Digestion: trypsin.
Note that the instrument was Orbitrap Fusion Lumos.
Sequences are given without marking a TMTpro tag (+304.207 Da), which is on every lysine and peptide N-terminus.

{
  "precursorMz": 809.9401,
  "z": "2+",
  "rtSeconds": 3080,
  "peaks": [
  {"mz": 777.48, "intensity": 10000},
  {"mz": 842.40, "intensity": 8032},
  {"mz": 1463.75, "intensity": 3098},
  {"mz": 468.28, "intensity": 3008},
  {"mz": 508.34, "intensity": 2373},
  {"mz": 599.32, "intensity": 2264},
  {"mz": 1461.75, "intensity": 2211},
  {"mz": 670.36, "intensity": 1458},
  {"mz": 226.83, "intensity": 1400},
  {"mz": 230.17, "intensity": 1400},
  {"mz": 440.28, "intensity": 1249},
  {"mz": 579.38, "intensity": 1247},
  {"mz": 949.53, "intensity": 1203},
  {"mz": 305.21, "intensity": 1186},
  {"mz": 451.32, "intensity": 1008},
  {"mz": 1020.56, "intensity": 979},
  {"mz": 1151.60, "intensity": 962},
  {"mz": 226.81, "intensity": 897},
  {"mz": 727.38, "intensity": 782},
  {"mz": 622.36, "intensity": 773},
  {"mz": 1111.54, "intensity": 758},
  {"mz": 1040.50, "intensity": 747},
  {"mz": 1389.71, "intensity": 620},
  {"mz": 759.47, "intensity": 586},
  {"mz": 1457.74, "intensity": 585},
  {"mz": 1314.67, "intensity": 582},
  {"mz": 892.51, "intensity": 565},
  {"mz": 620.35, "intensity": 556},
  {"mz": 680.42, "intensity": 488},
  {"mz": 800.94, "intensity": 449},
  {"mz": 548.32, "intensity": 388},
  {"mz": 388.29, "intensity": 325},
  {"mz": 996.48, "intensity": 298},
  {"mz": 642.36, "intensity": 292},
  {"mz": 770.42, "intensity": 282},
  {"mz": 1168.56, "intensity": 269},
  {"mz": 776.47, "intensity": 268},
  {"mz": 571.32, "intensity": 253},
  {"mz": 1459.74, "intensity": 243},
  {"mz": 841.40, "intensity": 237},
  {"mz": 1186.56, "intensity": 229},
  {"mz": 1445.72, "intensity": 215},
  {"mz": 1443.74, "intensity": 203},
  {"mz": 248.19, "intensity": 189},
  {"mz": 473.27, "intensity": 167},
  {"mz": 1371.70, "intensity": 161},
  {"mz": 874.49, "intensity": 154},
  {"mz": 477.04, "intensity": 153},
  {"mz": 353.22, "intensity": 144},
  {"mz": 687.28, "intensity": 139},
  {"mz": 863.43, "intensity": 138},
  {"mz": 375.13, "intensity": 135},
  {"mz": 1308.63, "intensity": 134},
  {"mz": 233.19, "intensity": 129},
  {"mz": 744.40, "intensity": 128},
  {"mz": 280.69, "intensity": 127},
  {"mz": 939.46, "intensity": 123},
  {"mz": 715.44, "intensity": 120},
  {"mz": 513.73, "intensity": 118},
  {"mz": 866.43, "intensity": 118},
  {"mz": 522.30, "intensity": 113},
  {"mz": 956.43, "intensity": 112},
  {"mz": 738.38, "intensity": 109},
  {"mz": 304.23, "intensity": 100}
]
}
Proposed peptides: {"YMAGDPTAGK": 0.99}
Modifications: only the fixed ones; Matched intensity: 70%; Bonds covered: 9 of 9; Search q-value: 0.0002; Observed mass: 1617.866 Da; Order taken from the database: none
Peak assignments: 305.21 whole tag, 375.13 int MAGD, 440.28 a1+, 451.32 y1+, 468.28 b1+, 508.34 y2+, 571.32 a2+, 579.38 y3+, 599.32 b2+, 642.36 a3+, 670.36 b3+, 680.42 y4+, 727.38 b4+, 759.47 y5-H2O+, 777.48 y5+, 800.94 parent-H2O++, 842.40 b5+, 874.49 y6-H2O+, 892.51 y6+, 939.46 b6+, 949.53 y7+, 1020.56 y8+, 1040.50 b7+, 1111.54 b8+, 1151.60 y9+, 1168.56 b9+